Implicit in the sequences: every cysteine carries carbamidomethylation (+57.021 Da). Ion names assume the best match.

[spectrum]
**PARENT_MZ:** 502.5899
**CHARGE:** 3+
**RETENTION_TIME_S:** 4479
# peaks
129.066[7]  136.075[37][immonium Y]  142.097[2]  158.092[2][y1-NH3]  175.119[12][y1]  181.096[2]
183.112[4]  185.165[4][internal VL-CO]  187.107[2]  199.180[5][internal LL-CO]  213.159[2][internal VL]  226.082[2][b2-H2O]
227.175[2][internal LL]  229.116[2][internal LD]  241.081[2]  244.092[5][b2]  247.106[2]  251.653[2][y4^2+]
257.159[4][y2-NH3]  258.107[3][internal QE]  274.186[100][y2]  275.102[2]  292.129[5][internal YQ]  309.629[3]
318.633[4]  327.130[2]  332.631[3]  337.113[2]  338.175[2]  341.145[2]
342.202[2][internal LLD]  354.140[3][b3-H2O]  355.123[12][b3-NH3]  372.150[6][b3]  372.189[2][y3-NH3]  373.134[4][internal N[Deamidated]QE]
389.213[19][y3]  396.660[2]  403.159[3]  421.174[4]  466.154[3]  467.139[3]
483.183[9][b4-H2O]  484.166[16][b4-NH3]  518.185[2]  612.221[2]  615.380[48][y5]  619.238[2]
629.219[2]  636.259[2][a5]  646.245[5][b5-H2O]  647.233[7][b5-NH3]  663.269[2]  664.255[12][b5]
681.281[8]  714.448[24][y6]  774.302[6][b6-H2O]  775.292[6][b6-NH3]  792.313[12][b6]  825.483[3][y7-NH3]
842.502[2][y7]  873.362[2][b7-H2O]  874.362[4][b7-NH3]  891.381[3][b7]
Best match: QN[Deamidated]QEYQVLLDVR
Confidence: 95%
Calculated monoisotopic mass: 1504.7522 Da; Bonds covered: 9 of 11; Precursor neutral mass: 1504.748 Da; Residues whose order the peaks leave open: Q1-N2, E4-Y5

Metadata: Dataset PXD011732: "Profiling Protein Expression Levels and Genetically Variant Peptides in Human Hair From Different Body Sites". The sample was prepared from Homo sapiens. Digestion protease: trypsin. The mass spectrometer used was Q Exactive, with HCD as the fragmentation method.